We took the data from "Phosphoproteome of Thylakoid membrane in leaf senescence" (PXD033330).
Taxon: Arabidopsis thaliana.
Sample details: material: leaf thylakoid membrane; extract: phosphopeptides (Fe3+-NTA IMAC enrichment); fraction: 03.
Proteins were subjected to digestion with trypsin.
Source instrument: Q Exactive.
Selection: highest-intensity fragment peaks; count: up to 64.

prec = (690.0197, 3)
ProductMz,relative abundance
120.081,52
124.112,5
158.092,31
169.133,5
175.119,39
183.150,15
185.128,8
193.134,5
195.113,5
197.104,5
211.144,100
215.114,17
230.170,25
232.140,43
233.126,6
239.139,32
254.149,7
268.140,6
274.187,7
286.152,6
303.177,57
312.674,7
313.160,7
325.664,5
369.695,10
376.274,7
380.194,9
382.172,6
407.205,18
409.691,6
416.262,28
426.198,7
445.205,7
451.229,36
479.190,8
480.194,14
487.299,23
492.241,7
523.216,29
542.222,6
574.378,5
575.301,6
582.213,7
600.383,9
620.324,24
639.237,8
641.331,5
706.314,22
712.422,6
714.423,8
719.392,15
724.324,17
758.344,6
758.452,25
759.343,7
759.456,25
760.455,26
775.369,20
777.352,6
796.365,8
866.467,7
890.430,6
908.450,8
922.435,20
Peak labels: 120.08 (immonium F); 230.17 (intact tag); 376.27 (y1+); 574.38 (y3+); 620.32 (b3+); 719.39 (b4+); 866.47 (b5+)
Assignment: [TMT6plex]-FENVFSSISSS[Phospho]PTK[TMT6plex]
Conf.: very low, 30%
Could also be: [TMT6plex]-FENVFSSIS[Phospho]SSPTK[TMT6plex] (very low, 15%); [TMT6plex]-FENVFSSISS[Phospho]SPTK[TMT6plex] (very low, 15%); [TMT6plex]-FENVFSS[Phospho]ISSSPTK[TMT6plex] (very low, 15%)
The doubt is over which residue is modified.